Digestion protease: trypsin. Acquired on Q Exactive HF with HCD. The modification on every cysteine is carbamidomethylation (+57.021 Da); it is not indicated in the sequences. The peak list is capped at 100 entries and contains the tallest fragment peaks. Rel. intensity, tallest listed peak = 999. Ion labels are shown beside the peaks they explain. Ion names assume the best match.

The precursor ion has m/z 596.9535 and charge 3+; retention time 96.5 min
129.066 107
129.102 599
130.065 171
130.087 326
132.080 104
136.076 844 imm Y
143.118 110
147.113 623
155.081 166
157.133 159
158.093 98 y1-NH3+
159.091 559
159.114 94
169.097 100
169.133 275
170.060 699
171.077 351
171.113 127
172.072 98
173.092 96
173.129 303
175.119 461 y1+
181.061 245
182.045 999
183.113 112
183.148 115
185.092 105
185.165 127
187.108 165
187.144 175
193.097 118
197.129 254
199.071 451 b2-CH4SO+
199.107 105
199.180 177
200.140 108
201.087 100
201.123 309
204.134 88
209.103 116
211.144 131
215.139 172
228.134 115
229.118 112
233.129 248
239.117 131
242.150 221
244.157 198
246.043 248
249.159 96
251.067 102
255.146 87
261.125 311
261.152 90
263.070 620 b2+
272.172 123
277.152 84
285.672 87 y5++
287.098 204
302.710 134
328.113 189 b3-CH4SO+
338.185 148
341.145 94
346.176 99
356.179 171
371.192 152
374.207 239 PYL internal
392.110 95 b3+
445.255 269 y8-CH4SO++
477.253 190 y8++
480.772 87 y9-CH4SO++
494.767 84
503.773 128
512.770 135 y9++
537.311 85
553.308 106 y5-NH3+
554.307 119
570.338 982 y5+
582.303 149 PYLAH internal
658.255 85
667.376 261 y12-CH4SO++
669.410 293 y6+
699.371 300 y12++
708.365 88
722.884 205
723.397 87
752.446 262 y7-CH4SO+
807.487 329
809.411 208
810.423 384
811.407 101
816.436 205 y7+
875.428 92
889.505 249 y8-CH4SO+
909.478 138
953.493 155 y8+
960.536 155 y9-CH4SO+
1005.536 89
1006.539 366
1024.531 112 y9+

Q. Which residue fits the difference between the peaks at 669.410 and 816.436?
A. The gap amounts to 147.026; the matching residue is methionine (M) with oxidation at residue mass 147.035.

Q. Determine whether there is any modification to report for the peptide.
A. Yes. Modification(s): oxidation on M2 and oxidation on M9.

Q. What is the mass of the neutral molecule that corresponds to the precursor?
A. 1787.839 Da [(m/z − 1.00728) × 3].

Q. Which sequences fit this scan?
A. {"DM[+15.9949]EPYLAHM[+15.9949]VPGLQR": 0.99}

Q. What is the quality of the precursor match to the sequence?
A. m/z calculated: 596.9518. Resulting error: +2.9 ppm.